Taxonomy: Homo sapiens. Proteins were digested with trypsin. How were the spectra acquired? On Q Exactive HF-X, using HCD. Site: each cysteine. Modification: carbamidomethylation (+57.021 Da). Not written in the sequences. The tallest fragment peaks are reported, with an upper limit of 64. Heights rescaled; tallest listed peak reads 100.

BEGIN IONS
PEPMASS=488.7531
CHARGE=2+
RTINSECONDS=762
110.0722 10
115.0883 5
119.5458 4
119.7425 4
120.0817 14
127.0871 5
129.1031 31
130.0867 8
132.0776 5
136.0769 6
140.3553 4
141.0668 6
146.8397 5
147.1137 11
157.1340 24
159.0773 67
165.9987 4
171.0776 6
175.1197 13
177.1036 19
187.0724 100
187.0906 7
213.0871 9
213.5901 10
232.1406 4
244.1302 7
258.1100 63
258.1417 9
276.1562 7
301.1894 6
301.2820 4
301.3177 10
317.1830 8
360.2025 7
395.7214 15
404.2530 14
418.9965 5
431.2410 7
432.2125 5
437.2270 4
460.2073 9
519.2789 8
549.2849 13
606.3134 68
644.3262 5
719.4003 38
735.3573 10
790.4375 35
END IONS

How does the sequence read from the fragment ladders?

The 2+ precursor at m/z 488.7531 corresponds to a neutral mass of 975.492 Da.

Reading from the C-terminal end, the y series starts at water plus a proton (19.018):
y1 147.1137: +128.0959 = K
y2 276.1562: +129.0425 = E
y3 404.2530: +128.0968 = K
y4 519.2789: +115.0259 = D
y5 606.3134: +87.0345 = S
y6 719.4003: +113.0869 = L/I
y7 790.4375: +71.0372 = A
Gap between the last y ion and the whole peptide (MH+): 186.06 = a gap, perhaps W, or A + D, or E + G

b ions: N-terminus first, starting mass one proton (1.007):
b? 187.0724: +186.0651 = a gap, perhaps W, or A + D, or E + G
b? 258.1100: +71.0376 = A

Partial sequence: [186.0651 Da]ALSDKEK. L is written for L/I.

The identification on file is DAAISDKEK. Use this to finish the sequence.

DA weighs 186.064, for the gap of 186.0651.
Total: 975.487 Da calculated, 975.492 Da from the precursor.

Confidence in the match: 0.99
Fragment assignments: 187.0724 (b2) | 606.3134 (y5) | 159.0773 (a2) | 258.1100 (b3) | 719.4003 (y6) | 790.4375 (y7) | 129.1031 (y1-H2O) | 395.7214 (y7^2+) | 404.2530 (y3) | 147.1137 (y1) | 460.2073 (SDKE internal) | 130.0867 (y1-NH3) | 519.2789 (y4) | 431.2410 (y8^2+) | 360.2025 (y6^2+) | 276.1562 (y2) | 244.1302 (DK internal)